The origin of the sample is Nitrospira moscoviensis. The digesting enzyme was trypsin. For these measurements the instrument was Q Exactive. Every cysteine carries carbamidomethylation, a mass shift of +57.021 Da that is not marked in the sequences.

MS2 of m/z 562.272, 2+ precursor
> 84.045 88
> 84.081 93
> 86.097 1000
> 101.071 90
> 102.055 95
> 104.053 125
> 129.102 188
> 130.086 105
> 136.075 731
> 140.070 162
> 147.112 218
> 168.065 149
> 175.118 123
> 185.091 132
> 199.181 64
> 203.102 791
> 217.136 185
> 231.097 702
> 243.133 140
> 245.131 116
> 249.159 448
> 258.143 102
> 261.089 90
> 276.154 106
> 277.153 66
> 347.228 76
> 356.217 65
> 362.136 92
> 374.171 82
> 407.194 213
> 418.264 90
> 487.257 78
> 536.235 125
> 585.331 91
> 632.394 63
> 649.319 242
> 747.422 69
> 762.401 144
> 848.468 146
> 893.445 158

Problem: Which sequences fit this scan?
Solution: TEMILEMEK [99%]

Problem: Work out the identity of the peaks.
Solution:
  86.097 Imm-L/I
  203.102 a2
  231.097 b2
  649.319 y5
  147.112 y1
  407.194 y3
  129.102 y1-H2O
  217.136 internal MI-CO
  893.445 y7
  762.401 y6
  243.133 internal LE
  536.235 y4
  104.053 Imm-M
  245.131 internal MI
  276.154 y2
  130.086 y1-NH3
  258.143 y2-H2O
  102.055 Imm-E
  84.081 Imm-K-NH3
  362.136 b3
  261.089 internal EM
  84.045 Imm-E-H2O
  374.171 internal EMI
  487.257 internal EMIL
  356.217 internal ILE
Apparently also in the isolation window: LYTDTIASIK [z=2] - b2 277.153, y3 347.228, y4 418.264, y6 632.394, y7 747.422, y8 848.468